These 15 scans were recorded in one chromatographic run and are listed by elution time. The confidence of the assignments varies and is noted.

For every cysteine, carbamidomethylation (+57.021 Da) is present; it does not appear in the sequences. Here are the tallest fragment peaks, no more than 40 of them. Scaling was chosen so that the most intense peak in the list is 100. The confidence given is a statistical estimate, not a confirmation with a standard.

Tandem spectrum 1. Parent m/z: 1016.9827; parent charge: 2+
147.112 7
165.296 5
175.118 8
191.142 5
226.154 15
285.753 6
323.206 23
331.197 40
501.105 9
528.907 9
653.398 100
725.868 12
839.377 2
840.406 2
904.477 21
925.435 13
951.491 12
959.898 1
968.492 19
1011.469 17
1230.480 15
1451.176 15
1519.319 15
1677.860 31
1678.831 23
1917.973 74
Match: unassigned

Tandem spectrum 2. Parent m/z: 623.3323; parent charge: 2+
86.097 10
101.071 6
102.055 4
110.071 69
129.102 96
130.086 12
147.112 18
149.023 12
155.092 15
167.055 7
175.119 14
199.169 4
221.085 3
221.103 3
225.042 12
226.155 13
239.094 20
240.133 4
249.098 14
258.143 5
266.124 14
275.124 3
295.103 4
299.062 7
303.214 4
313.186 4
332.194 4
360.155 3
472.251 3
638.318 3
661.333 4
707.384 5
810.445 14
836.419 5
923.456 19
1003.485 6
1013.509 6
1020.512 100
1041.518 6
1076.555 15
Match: not identified

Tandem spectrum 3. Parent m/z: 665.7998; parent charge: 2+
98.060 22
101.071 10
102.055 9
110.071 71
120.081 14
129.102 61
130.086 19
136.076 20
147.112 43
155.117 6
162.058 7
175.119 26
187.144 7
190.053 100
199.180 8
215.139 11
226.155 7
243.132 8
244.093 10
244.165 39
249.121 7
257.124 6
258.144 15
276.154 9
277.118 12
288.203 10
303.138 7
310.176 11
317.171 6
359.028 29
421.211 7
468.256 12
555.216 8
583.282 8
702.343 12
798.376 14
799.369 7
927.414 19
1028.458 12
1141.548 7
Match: [Acetyl]-M[Oxidation]NELCPFHPK
Confidence in the match: very low, 25%
Interpreted peaks:
98.060 22 unknown
101.071 10 unknown
102.055 9 imm. E
110.071 71 imm. H
120.081 14 imm. F
129.102 61 y1-H2O
130.086 19 y1-NH3
136.076 20 unknown
147.112 43 y1
155.117 6 unknown
162.058 7 a1
175.119 26 unknown
187.144 7 unknown
190.053 100 b1
199.180 8 unknown
215.139 11 int. EL-CO
226.155 7 y2-H2O
243.132 8 int. EL
244.093 10 int. NE
244.165 39 y2
249.121 7 unknown
257.124 6 unknown
258.144 15 unknown
276.154 9 unknown
277.118 12 unknown
288.203 10 unknown
303.138 7 unknown
310.176 11 unknown
317.171 6 unknown
359.028 29 unknown
421.211 7 unknown
468.256 12 unknown
555.216 8 unknown
583.282 8 unknown
702.343 12 unknown
798.376 14 unknown
799.369 7 unknown
927.414 19 unknown
1028.458 12 unknown
1141.548 7 y9

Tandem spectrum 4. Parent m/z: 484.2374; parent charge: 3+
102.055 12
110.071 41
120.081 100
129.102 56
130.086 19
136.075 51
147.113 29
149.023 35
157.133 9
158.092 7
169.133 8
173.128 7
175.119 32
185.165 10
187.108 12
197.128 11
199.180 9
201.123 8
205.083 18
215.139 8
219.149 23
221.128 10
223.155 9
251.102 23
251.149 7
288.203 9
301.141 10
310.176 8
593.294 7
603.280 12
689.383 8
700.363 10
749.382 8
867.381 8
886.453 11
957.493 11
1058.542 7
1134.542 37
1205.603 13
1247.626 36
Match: not identified
Some peaks fit a peptide that may have been co-isolated: FVFTAHRPGEYK (3+), giving 147.113 y1, 310.176 y2, 593.294 y5, 886.453 y7, 957.493 y8, 1058.542 y9, 1205.603 y10

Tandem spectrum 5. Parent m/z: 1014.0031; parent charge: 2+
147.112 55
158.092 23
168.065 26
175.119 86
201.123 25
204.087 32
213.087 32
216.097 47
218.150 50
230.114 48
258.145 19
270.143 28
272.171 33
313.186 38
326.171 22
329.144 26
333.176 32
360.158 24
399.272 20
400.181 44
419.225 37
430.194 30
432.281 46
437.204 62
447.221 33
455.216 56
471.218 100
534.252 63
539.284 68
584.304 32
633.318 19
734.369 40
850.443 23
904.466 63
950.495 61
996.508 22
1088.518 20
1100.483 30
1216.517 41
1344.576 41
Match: LSSTNSNTNQLNTLYQTK
Confidence in the match: low, 55%
Interpreted peaks:
147.112 55 y1
158.092 23 unknown
168.065 26 unknown
175.119 86 unknown
201.123 25 b2
204.087 32 unknown
213.087 32 unknown
216.097 47 unknown
218.150 50 unknown
230.114 48 unknown
258.145 19 unknown
270.143 28 b3-H2O
272.171 33 unknown
313.186 38 unknown
326.171 22 unknown
329.144 26 unknown
333.176 32 unknown
360.158 24 unknown
399.272 20 unknown
400.181 44 unknown
419.225 37 unknown
430.194 30 unknown
432.281 46 unknown
437.204 62 unknown
447.221 33 unknown
455.216 56 unknown
471.218 100 unknown
534.252 63 unknown
539.284 68 y4
584.304 32 unknown
633.318 19 unknown
734.369 40 unknown
850.443 23 y7-NH3
904.466 63 unknown
950.495 61 unknown
996.508 22 unknown
1088.518 20 unknown
1100.483 30 unknown
1216.517 41 unknown
1344.576 41 unknown

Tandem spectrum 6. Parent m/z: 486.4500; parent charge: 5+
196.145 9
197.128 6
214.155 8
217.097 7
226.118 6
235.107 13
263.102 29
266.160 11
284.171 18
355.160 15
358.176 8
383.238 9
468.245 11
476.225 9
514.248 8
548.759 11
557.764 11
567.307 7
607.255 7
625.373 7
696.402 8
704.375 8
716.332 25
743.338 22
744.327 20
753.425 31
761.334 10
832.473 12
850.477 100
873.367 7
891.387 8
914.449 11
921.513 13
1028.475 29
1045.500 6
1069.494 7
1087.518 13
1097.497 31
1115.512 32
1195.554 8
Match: QIHNMHIGNSLFDAPGAEIVHK
Confidence in the match: fairly high, 90%
Interpreted peaks:
196.145 9 unknown
197.128 6 unknown
214.155 8 a2
217.097 7 unknown
226.118 6 int. APG
235.107 13 int. FD-CO
263.102 29 int. FD
266.160 11 y2-H2O
284.171 18 y2
355.160 15 int. PGAE
358.176 8 unknown
383.238 9 y3
468.245 11 int. PGAEI
476.225 9 b4-NH3
514.248 8 b9-H2O++
548.759 11 unknown
557.764 11 b10-H2O++
567.307 7 unknown
607.255 7 unknown
625.373 7 y5
696.402 8 y6
704.375 8 unknown
716.332 25 unknown
743.338 22 b6-H2O
744.327 20 b6-NH3
753.425 31 y7
761.334 10 unknown
832.473 12 y8-H2O
850.477 100 y8
873.367 7 unknown
891.387 8 unknown
914.449 11 unknown
921.513 13 y9
1028.475 29 b9-NH3
1045.500 6 b9
1069.494 7 unknown
1087.518 13 unknown
1097.497 31 unknown
1115.512 32 b10-NH3
1195.554 8 unknown

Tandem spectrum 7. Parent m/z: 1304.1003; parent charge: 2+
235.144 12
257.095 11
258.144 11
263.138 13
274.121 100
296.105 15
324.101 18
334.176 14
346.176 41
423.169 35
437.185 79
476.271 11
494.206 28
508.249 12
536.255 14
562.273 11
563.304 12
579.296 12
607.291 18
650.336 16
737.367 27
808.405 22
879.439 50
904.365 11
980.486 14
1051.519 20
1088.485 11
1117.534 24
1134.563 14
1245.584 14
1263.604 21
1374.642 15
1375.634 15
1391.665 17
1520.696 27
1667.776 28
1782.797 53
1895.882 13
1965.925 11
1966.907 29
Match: DFQNFHLEAELTGFEDSGFYLK
Confidence in the match: low, 60%
Interpreted peaks:
235.144 12 unknown
257.095 11 unknown
258.144 11 unknown
263.138 13 unknown
274.121 100 unknown
296.105 15 unknown
324.101 18 unknown
334.176 14 unknown
346.176 41 unknown
423.169 35 unknown
437.185 79 unknown
476.271 11 unknown
494.206 28 unknown
508.249 12 unknown
536.255 14 unknown
562.273 11 unknown
563.304 12 unknown
579.296 12 unknown
607.291 18 unknown
650.336 16 unknown
737.367 27 unknown
808.405 22 unknown
879.439 50 unknown
904.365 11 unknown
980.486 14 unknown
1051.519 20 unknown
1088.485 11 y9-NH3
1117.534 24 unknown
1134.563 14 unknown
1245.584 14 y11-H2O
1263.604 21 y11
1374.642 15 unknown
1375.634 15 unknown
1391.665 17 unknown
1520.696 27 unknown
1667.776 28 unknown
1782.797 53 unknown
1895.882 13 unknown
1965.925 11 unknown
1966.907 29 unknown

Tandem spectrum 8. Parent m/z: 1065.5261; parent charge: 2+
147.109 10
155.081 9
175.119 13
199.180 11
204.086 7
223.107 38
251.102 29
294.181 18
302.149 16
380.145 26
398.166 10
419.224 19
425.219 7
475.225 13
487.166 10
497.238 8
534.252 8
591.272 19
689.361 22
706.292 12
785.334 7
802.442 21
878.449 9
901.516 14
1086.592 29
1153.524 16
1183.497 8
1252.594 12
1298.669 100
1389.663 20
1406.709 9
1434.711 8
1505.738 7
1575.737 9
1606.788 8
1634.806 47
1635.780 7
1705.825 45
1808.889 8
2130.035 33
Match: ILQEAWHVGRDEAEAMFK
Confidence in the match: high, 99%
Interpreted peaks:
147.109 10 unknown
155.081 9 unknown
175.119 13 unknown
199.180 11 a2
204.086 7 unknown
223.107 38 unknown
251.102 29 unknown
294.181 18 y2
302.149 16 unknown
380.145 26 unknown
398.166 10 unknown
419.224 19 unknown
425.219 7 y3
475.225 13 unknown
487.166 10 unknown
497.238 8 unknown
534.252 8 unknown
591.272 19 unknown
689.361 22 unknown
706.292 12 unknown
785.334 7 unknown
802.442 21 unknown
878.449 9 b7
901.516 14 unknown
1086.592 29 unknown
1153.524 16 y10
1183.497 8 unknown
1252.594 12 y11
1298.669 100 unknown
1389.663 20 y12
1406.709 9 a12
1434.711 8 b12
1505.738 7 b13
1575.737 9 y13
1606.788 8 a14
1634.806 47 b14
1635.780 7 unknown
1705.825 45 b15
1808.889 8 unknown
2130.035 33 precursor

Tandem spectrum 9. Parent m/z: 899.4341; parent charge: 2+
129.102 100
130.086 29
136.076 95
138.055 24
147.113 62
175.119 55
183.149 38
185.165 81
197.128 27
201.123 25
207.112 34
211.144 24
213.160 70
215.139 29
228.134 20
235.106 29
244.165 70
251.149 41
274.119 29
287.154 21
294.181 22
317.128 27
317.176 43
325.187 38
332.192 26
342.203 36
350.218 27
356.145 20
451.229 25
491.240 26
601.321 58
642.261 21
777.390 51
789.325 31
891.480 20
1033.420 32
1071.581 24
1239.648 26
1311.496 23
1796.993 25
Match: VIEIFDTDGNGEVDFK
Confidence in the match: low, 60%
Interpreted peaks:
129.102 100 y1-H2O
130.086 29 y1-NH3
136.076 95 unknown
138.055 24 unknown
147.113 62 y1
175.119 55 unknown
183.149 38 unknown
185.165 81 a2
197.128 27 unknown
201.123 25 unknown
207.112 34 unknown
211.144 24 unknown
213.160 70 b2
215.139 29 unknown
228.134 20 unknown
235.106 29 unknown
244.165 70 unknown
251.149 41 unknown
274.119 29 unknown
287.154 21 unknown
294.181 22 y2
317.128 27 unknown
317.176 43 unknown
325.187 38 unknown
332.192 26 unknown
342.203 36 b3
350.218 27 unknown
356.145 20 unknown
451.229 25 unknown
491.240 26 unknown
601.321 58 unknown
642.261 21 unknown
777.390 51 unknown
789.325 31 unknown
891.480 20 unknown
1033.420 32 unknown
1071.581 24 unknown
1239.648 26 unknown
1311.496 23 unknown
1796.993 25 unknown

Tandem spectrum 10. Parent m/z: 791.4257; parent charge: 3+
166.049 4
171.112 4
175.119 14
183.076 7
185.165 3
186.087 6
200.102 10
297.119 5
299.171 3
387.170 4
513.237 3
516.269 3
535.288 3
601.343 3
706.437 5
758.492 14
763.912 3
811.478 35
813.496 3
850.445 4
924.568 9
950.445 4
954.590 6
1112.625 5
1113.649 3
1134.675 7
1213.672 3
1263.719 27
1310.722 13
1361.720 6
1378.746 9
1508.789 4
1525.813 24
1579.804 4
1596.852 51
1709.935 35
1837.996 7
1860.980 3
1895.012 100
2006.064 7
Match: none found
Some peaks fit a peptide that may have been co-isolated: GLTPTGMLPLGALAGGR (2+), giving 171.112 b2, 175.119 y1, 601.343 y7, 811.478 y9, 924.568 y10, 1112.625 y12, 1213.672 y13, 1310.722 y14

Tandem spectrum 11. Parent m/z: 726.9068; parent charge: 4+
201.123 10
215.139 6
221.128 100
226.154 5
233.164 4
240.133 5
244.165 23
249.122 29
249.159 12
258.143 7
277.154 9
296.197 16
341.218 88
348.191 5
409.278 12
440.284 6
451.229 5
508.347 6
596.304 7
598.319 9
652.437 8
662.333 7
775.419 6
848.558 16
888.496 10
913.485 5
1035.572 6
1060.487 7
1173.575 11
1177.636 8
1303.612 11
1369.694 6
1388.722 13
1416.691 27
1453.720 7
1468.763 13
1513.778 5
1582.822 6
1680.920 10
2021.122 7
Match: no peptide assigned

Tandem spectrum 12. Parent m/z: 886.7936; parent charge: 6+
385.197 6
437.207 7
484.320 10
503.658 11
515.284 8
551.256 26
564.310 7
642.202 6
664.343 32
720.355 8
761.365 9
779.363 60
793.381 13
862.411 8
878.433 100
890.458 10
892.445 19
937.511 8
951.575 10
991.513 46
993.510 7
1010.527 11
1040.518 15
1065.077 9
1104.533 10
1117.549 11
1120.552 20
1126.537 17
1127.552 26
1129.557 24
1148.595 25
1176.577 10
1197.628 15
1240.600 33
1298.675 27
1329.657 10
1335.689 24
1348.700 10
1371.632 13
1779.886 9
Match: no peptide assigned

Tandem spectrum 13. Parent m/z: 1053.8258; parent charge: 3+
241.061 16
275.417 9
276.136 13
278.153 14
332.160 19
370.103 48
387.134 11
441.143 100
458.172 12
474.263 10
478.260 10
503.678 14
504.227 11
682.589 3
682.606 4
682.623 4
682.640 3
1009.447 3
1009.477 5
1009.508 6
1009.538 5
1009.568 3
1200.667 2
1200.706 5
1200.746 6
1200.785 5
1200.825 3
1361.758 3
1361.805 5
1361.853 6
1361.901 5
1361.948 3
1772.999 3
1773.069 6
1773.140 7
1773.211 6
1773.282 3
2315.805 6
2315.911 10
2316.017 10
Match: no peptide assigned

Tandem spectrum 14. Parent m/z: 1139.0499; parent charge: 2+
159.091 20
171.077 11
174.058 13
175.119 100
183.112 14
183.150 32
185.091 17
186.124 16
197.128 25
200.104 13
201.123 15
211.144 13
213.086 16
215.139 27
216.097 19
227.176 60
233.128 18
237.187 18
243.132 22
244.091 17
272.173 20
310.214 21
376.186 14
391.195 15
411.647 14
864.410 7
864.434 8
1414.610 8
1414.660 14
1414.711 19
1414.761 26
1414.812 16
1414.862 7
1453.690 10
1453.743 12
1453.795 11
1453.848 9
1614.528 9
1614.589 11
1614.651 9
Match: no peptide assigned

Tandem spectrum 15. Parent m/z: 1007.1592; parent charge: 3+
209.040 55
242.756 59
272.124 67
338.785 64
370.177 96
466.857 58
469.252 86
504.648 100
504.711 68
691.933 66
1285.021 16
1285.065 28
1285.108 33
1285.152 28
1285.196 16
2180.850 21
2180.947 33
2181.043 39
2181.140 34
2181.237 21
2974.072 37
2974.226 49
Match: no peptide assigned

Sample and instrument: The sample material stems from Schistosoma mansoni. Conditions of this sample: material: male head; time: adult, 45 days after mouse infection; sex: male. Proteolytic enzyme: trypsin.